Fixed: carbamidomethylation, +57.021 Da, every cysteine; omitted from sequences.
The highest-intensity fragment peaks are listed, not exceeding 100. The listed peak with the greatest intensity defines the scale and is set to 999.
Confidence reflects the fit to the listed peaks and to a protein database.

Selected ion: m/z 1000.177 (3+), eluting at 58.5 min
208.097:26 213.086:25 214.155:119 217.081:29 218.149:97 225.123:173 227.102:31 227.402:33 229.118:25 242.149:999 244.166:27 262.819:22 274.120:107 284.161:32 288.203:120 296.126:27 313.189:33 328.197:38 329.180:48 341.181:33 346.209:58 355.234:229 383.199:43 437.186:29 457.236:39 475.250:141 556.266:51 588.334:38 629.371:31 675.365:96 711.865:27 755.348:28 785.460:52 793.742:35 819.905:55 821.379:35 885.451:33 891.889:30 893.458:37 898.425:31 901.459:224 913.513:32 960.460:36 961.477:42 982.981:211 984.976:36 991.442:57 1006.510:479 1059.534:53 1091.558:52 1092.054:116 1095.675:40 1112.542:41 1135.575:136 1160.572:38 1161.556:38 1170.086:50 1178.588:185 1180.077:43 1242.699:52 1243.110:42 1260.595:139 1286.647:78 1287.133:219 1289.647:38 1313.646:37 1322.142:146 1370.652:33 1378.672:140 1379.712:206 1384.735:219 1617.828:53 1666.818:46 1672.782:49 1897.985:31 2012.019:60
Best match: IQIASESSGIPERPCVLTGTPESIEQAK with an M+1 precursor
Est. probability: 90%
Mods: only the fixed ones
Intensity explained: 59%
Protein: Far upstream element-binding protein 3 (FUBP3, Q96I24)
Residues: 111-138
Peak labels:
242.149: b2
1006.510: y18^2
355.234: b3
901.459: y8
1178.588: y22^2
225.123: b2-NH3
1322.142: y25^2
475.250: y4
1378.672: y26^2
214.155: a2
1092.054: y20^2+i
218.149: y2
675.365: y6
1286.647: y24^2
2012.019: y18
346.209: y3
1059.534: y10
1091.558: y20^2
1170.086: y22-NH3^2
329.180: y3-NH3
961.477: b18-NH3^2
1243.110: y23^2
457.236: y4-H2O
588.334: y5
328.197: y3-H2O
1160.572: y11
1313.646: y25-NH3^2
893.458: y16^2
227.102: int(PE)
217.081: int(SE)

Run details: The material is from Homo sapiens. Conditions of this sample: clinical group: rheumatoid arthritis; material: CD19+ B cells; treatment: tocilizumab; time: 4 months; method: LC-MS/MS Q Exactive. Peptides were produced with trypsin as the protease. Ions fragmented via HCD.